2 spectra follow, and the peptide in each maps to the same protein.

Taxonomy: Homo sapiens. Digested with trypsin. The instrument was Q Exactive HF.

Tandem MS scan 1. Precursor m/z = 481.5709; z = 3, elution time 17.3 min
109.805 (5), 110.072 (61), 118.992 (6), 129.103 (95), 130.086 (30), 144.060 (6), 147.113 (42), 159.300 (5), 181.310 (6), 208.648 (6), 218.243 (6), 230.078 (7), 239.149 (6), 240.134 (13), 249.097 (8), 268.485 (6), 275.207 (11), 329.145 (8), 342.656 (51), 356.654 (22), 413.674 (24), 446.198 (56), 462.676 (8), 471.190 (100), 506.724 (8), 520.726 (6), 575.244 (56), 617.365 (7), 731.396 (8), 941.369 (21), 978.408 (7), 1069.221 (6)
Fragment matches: {"y1+": 147.113, "y2+": 275.207, "y5+": 617.365, "y6+": 731.396, "b4+": 446.198, "b5+": 575.244, "b6++": 356.654, "b7++": 413.674, "b8+": 941.369, "b8++": 471.190, "b9++": 520.726, "y1-H2O+": 129.103, "y1-NH3+": 130.086, "b8-NH3++": 462.676, "int ND": 230.078, "int NDV": 329.145, "immonium H": 110.072}
Assignment: SRSDEHNDVQKK
Match confidence: very strong, 99%
Close rivals: none close

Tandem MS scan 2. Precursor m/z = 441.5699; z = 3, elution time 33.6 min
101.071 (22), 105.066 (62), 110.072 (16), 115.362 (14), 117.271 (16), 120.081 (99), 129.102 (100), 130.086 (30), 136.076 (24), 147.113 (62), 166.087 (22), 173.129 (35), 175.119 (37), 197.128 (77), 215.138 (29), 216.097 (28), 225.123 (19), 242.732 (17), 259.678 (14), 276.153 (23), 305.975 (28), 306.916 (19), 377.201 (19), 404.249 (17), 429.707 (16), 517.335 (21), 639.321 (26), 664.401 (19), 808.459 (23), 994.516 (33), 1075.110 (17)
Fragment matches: {"y1+": 147.113, "y2+": 276.153, "y3+": 404.249, "y4+": 517.335, "y5+": 664.401, "y7+": 808.459, "y9+": 994.516, "y1-H2O+": 129.102, "y1-NH3+": 130.086, "a2+": 173.129, "immonium Q": 101.071, "immonium F": 120.081}
Assignment: LSQADGSFLKEK
Match confidence: very strong, 99%
Close rivals: none close

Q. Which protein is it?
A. Utrophin (UTRN, P46939).